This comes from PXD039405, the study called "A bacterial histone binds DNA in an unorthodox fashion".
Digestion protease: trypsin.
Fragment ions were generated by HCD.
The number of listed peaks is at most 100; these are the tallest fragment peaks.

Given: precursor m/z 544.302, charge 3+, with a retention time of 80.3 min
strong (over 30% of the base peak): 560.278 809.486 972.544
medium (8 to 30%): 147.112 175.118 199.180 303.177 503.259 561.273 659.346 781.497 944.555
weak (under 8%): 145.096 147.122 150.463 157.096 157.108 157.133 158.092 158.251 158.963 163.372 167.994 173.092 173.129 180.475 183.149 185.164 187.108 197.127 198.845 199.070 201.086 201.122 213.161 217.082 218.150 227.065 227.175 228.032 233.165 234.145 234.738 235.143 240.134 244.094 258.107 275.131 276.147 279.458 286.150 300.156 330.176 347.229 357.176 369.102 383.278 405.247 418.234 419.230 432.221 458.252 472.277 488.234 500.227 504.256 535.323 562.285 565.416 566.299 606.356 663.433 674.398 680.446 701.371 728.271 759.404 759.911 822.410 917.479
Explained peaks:
| m/z | ion |
|---|---|
| 175.12 | y1 |
| 303.18 | y2 |
| 432.22 | y3 |
| 503.26 | y4 |
| 560.28 | y5 |
| 659.35 | y6 |
| 330.18 | y6++ |
| 822.41 | y7 |
| 759.40 | y13++ |
| 227.18 | b2 |
| 383.28 | b3 |
| 680.45 | b6 |
| 809.49 | b7 |
| 405.25 | b7++ |
| 972.54 | b8 |
| 157.11 | y1-H2O |
| 158.09 | y1-NH3 |
| 286.15 | y2-NH3 |
| 199.18 | a2 |
| 944.56 | a8 |
| 157.10 | int. VG |
| 173.09 | int. AE-CO |
| 173.13 | int. LS-CO |
| 199.07 | int. SE-H2O |
| 201.09 | int. AE |
| 201.12 | int. LS |
| 217.08 | int. SE |
| 258.11 | int. EQ |
| 357.18 | int. VGAE |
| 759.91 | y13++ M+1 |
Likeliest peptide: IIRPLSEYVGAEQR (high)
Mods: none
Molecular formula: C72H119N21O22
Monoisotopic mass: 1629.8839 Da
From protein: Citrate synthase (B9G79_06715, A0A1Z3N722)
Organism: Bdellovibrio bacteriovorus